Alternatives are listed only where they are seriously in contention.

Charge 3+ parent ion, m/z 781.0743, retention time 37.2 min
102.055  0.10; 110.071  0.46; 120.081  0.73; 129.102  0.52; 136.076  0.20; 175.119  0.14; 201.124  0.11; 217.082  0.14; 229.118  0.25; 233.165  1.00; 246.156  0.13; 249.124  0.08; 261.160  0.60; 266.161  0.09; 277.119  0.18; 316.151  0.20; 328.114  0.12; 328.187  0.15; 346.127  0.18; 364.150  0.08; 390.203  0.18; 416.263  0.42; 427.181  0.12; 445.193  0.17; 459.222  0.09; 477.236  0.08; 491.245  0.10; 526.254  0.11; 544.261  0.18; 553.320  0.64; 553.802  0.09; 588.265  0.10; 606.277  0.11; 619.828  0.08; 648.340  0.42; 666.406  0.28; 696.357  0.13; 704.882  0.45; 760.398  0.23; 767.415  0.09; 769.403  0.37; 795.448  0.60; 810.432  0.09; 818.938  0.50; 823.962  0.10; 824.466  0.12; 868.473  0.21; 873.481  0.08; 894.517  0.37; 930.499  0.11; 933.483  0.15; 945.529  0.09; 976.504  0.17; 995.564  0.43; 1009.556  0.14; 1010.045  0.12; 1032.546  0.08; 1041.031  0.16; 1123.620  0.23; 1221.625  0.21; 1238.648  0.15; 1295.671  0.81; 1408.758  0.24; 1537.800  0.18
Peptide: LFESEVVEIGDQTVEIHGIAR (prob. 99%)
Modified residues: none; Elemental formula: C103H165N27O35; Calculated mass: 2340.1961 Da; Precursor mass error: +2.1 ppm; Intensity explained: 83%; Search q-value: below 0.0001; From protein: Transcription termination/antitermination protein NusA (nusA, B2UQQ4); Residues: 212-232; Species: Akkermansia muciniphila; Order not shown by the fragments: L1-F2, G18-I19
Fragment annotation: 102.055 (immonium E), 110.071 (immonium H), 120.081 (immonium F), 175.119 (y(1)), 201.124 (int TV), 217.082 (int ES), 229.118 (int EV), 233.165 (a(2)), 246.156 (y(2)), 249.124 (int FE-28), 261.160 (b(2)), 277.119 (int FE), 316.151 (int SEV), 328.114 (int ESE-18), 328.187 (int EVV), 346.127 (int ESE), 364.150 (int FES), 390.203 (b(3)), 416.263 (y(4)), 445.193 (int ESEV), 459.222 (b(4)-18), 477.236 (b(4)), 553.320 (y(5)), 553.802 (y(10)-17^2+), 588.265 (b(5)-18), 606.277 (b(5)), 619.828 (y(11)^2+), 648.340 (y(12)^2+), 666.406 (y(6)), 704.882 (y(13)^2+), 760.398 (y(14)-18^2+), 769.403 (y(14)^2+), 795.448 (y(7)), 810.432 (y(15)-17^2+), 818.938 (y(15)^2+), 868.473 (y(16)^2+), 894.517 (y(8)), 976.504 (y(18)^2+), 995.564 (y(9)), 1041.031 (y(19)^2+), 1123.620 (y(10)), 1221.625 (y(11)-17), 1238.648 (y(11)), 1295.671 (y(12)), 1408.758 (y(13)), 1537.800 (y(14))

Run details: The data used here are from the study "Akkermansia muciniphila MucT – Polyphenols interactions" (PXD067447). The sample derives from Akkermansia muciniphila ATCC BAA-835. Recorded for this sample: strain: MucT (ATCC BAA-835); material: cells; medium: basal medium; treatment: vehicle control; time: 12 h. Peptides were produced with trypsin as the protease. The fragmentation method was HCD, and the measurements were made on Orbitrap Exploris 480.